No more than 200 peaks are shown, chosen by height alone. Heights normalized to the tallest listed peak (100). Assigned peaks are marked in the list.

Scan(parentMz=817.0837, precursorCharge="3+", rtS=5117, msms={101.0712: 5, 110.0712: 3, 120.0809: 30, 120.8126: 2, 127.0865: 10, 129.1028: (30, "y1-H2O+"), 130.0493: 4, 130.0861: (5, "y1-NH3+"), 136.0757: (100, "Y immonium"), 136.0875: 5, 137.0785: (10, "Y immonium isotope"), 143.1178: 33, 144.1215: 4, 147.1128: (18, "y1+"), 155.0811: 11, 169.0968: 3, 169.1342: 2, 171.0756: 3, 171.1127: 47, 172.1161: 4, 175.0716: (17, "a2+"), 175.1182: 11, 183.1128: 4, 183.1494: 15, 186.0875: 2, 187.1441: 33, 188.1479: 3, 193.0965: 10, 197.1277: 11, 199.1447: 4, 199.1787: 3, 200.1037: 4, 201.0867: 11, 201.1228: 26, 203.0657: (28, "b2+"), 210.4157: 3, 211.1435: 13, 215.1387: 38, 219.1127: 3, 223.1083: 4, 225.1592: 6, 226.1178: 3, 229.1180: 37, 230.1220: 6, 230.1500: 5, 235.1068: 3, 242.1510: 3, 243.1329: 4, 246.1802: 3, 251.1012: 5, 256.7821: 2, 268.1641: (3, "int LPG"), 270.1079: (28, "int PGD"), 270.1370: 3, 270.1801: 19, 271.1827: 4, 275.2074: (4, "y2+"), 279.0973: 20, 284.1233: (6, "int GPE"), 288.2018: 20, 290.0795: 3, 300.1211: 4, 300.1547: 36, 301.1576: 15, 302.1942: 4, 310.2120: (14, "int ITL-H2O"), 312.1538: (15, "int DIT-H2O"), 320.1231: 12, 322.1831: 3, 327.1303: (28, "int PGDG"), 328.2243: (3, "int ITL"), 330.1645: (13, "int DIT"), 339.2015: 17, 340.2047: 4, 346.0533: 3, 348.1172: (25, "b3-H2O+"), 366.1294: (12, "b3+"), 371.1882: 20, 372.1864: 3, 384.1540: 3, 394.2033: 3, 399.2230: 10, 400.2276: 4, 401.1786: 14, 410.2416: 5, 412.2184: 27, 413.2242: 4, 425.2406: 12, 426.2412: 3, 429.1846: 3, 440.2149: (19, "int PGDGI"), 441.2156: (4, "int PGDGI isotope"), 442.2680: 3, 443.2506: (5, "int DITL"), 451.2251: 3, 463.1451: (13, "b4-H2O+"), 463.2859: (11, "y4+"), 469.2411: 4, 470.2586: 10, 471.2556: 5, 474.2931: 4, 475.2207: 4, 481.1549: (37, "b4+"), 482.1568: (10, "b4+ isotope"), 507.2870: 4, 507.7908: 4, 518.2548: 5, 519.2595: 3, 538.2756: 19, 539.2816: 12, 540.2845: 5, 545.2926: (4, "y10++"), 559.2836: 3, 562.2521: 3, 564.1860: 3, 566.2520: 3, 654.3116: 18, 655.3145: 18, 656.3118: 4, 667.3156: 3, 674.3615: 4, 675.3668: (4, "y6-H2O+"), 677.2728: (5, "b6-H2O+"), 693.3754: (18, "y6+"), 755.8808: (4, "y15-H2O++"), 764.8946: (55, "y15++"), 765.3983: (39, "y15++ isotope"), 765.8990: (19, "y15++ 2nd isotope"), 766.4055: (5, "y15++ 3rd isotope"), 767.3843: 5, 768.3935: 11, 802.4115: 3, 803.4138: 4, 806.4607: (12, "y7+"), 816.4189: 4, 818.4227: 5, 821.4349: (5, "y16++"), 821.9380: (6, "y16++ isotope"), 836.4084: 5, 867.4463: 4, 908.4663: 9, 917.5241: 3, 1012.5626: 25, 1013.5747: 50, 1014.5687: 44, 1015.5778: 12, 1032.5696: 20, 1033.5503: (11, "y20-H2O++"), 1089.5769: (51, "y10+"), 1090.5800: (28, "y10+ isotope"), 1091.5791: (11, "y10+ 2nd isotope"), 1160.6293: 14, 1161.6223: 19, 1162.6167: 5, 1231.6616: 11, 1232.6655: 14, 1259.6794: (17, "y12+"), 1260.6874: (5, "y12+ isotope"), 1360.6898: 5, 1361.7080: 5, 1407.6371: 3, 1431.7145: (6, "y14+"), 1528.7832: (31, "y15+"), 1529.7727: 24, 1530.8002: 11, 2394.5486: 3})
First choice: DSYDITLLPGDGIGPEITESTKK, 0.99
Modifications: none | Elemental formula: C107H173N25O40 | Monoisotopic mass: 2448.2272 Da | Precursor mass error: +0.9 ppm | Share of listed intensity explained: 40% | Bonds covered: 13 of 22 | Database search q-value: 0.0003 | Protein: Isopropylmalate dehydrogenase-like domain-containing protein (PTTT1_LOCUS8286, A0A8J9S3R3) | Organism: Phaeodactylum tricornutum | Measured neutral mass: 2448.229 Da

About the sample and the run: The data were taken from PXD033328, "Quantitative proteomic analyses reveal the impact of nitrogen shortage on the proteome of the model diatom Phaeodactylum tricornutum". The sample was taken from Phaeodactylum tricornutum. Experimental condition: strain: Pt1 CCMP2561; material: cells; time: 7 days. The protease used was trypsin. Instrument: Q Exactive HF; fragmentation: HCD.